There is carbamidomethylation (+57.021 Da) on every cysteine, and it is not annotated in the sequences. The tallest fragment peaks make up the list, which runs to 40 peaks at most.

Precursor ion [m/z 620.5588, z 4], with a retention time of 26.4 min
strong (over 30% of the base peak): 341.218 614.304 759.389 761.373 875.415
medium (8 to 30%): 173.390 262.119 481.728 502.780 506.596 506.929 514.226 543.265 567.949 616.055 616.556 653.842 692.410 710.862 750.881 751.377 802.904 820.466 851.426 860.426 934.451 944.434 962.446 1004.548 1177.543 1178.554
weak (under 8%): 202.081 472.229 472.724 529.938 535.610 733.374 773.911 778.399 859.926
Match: RWEAAFNSPNSTNPSQLTHPPK - confident
Monoisotopic mass: 2478.2040 Da
Mass error: +0.8 ppm
Explained intensity: 89%
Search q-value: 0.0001
From protein: Uncharacterized protein (FEAC_25860, A0A0D8FRA9)
Order not shown by the fragments: R1-E3, S11-N13, P14-S15, L17-H19, P20-K22
Labelled peaks: 759.389 -> y14(2+); 614.304 -> b5; 761.373 -> b6; 875.415 -> b7; 341.218 -> y3; 1004.548 -> y9; 506.929 -> y14(3+) isotope; 506.596 -> y14(3+); 962.446 -> b8; 802.904 -> y15(2+); 481.728 -> b8(2+); 710.862 -> y13(2+); 543.265 -> b4; 653.842 -> y12(2+); 751.377 -> y14-NH3(2+) isotope; 860.426 -> y16(2+) isotope; 750.881 -> y14-NH3(2+); 616.055 -> p-H2O(4+); 820.466 -> y7; 502.780 -> y9(2+); 692.410 -> y6; 934.451 -> a8; 944.434 -> b8-H2O; 514.226 -> int(PNSTN); 262.119 -> int(FN); 472.229 -> b3; 472.724 -> b8-H2O(2+); 859.926 -> y16(2+); 202.081 -> int(NS); 733.374 -> a6; 535.610 -> y15(3+)

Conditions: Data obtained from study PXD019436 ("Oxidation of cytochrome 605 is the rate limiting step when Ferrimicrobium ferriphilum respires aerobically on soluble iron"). Taxon: Ferrimicrobium acidiphilum DSM 19497. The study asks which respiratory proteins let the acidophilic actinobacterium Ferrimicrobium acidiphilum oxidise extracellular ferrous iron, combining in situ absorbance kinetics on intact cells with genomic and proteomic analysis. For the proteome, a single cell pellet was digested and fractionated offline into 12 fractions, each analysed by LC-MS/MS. Experimental condition: run type: fraction series; strain: DSM 19497; material: cells; fraction: basic reverse phase fraction 11. Proteolysis: trypsin. The instrument was Orbitrap Fusion, and the fragmentation method was HCD.